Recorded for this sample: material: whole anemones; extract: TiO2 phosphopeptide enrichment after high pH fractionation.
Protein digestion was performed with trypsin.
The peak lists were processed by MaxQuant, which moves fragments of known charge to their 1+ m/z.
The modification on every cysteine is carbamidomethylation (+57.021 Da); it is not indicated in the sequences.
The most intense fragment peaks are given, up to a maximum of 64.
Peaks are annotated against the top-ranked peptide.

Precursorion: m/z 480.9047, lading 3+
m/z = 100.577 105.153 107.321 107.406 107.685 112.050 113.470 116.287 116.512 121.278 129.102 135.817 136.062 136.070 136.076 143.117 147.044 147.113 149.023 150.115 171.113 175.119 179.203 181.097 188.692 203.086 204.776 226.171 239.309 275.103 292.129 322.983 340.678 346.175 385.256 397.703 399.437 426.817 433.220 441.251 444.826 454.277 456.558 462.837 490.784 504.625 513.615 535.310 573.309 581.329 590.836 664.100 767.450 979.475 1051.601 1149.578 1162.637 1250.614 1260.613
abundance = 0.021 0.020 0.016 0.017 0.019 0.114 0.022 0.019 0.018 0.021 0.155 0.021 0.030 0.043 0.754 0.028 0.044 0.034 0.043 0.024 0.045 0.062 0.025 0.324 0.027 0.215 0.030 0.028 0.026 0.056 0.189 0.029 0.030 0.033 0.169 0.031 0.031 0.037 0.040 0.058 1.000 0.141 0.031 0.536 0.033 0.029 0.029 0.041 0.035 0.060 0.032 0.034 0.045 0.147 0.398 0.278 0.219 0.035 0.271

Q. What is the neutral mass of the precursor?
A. Taking the proton mass 1.00728 off the m/z and then multiplying by 3 gives 1439.692 Da.

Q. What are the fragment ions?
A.
175.119	y1
385.256	y3
340.678	y5++
397.703	y6++
433.220	y7++
979.475	y8
1149.578	y10
292.129	b2
454.277	y4-H3PO4
767.450	y7-H3PO4
441.251	y8-H3PO4++
490.784	y9-H3PO4++
1051.601	y10-H3PO4
1260.613	y11-NH3
275.103	b2-NH3
143.117	int AV-CO
171.113	int AV
136.076	immonium Y

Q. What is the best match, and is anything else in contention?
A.
  YQAVNANKS[Phospho]PLR (confidence 99%)

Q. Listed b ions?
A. b2.